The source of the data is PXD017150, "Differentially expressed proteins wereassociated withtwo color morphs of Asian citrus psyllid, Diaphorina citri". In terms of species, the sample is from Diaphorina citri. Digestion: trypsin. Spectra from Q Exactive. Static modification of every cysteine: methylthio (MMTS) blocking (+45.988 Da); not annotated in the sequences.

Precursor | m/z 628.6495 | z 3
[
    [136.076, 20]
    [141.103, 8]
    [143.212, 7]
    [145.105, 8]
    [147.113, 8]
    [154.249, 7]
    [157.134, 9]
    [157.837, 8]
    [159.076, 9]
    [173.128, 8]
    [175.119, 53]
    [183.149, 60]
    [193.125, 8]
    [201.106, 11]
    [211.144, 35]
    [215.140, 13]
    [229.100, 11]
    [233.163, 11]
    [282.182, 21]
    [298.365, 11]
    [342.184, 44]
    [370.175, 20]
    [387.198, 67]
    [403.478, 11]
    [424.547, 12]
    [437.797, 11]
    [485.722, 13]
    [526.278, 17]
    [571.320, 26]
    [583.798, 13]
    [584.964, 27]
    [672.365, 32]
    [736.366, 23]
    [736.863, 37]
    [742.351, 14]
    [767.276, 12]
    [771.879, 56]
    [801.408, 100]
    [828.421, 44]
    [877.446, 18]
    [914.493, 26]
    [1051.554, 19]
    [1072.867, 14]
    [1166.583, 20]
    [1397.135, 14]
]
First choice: no peptide assigned
Observed mass: 1882.927 Da